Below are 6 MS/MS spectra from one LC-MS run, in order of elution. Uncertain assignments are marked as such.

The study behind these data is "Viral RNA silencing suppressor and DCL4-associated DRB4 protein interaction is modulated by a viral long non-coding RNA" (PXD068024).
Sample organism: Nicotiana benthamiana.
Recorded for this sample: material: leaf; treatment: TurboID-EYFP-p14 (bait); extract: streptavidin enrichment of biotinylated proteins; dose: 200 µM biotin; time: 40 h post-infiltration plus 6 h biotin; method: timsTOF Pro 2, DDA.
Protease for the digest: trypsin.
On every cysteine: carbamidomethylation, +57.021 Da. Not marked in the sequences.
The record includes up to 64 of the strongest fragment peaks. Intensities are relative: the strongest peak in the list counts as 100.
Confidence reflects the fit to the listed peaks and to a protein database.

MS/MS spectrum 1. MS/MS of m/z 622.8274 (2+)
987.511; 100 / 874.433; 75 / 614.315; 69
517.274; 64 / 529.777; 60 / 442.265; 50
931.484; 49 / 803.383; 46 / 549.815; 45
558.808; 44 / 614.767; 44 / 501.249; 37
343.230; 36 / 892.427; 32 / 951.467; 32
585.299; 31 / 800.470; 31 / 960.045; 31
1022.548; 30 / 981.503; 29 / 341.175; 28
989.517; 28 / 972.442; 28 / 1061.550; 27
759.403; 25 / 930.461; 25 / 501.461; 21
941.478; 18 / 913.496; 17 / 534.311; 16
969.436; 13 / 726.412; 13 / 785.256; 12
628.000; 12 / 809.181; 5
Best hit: EKLAELQEER - 0.55; or something unlisted - 0.45
Fragment annotation:
343.230  a3
442.265  b4
614.315  precursor-NH3^2
803.383  y6
874.433  y7
913.496  a8
941.478  b8
987.511  y8

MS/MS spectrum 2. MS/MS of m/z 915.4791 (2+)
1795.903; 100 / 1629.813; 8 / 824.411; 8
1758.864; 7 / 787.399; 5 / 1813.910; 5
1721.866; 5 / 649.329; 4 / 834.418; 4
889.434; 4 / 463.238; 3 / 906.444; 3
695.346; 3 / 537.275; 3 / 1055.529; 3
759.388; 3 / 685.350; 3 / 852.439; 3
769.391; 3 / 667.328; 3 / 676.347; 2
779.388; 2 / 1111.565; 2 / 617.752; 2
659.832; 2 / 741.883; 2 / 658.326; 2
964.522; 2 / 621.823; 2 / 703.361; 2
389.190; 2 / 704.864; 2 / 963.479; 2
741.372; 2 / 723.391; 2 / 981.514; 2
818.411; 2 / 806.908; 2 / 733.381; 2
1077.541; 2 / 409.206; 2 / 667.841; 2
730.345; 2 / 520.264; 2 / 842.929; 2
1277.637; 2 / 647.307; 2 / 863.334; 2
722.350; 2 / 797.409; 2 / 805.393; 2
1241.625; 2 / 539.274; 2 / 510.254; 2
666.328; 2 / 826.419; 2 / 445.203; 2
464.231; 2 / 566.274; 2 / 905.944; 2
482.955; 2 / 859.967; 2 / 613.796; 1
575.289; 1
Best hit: no reliable match

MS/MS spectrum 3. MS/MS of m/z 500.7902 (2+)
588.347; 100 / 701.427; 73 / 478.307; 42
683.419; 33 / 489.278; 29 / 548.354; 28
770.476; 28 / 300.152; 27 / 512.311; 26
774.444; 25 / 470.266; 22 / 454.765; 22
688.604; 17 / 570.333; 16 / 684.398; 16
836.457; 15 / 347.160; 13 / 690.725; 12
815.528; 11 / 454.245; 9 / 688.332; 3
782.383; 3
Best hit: ADILVQSVR - 0.65; or something unlisted - 0.35
Fragment annotation:
300.152  b3
489.278  y4
512.311  b5
570.333  y5-H2O
588.347  y5
683.419  y6-H2O
684.398  y6-NH3
701.427  y6

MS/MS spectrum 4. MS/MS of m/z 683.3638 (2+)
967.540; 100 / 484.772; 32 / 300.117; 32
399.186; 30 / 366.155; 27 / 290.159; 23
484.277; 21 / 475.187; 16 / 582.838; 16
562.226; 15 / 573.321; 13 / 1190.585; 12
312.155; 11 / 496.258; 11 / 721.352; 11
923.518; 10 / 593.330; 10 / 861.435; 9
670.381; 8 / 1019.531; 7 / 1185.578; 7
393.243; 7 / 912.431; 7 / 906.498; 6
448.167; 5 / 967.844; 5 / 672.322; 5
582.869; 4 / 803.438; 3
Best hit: none found

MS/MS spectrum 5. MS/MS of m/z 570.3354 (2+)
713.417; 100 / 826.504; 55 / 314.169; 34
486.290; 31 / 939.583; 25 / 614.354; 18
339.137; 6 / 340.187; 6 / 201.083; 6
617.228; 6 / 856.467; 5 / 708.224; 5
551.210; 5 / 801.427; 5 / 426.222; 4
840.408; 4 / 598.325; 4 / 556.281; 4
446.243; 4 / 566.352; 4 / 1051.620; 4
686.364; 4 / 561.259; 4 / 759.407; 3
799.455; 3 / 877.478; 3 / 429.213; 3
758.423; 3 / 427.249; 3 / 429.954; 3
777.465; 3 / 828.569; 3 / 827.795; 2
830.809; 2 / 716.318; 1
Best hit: EAILSLHTKK - 0.30; or something unlisted - 0.70
Fragment annotation:
201.083  b2
314.169  b3
427.249  b4
713.417  y6
826.504  y7
939.583  y8

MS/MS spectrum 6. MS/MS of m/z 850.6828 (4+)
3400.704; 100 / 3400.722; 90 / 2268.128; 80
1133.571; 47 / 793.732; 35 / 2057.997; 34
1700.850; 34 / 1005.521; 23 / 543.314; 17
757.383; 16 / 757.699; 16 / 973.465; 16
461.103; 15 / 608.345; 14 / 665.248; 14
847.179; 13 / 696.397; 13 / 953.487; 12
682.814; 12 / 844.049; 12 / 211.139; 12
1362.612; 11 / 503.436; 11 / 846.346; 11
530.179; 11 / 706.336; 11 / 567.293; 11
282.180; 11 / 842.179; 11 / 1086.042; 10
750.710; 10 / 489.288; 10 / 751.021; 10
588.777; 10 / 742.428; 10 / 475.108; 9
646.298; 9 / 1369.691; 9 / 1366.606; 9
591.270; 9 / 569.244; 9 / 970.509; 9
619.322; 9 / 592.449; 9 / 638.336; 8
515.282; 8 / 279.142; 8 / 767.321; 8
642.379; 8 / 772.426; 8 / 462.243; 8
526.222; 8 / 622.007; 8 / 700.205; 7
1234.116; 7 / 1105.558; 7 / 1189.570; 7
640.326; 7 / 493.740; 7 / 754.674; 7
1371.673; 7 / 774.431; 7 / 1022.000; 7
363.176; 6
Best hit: no reliable match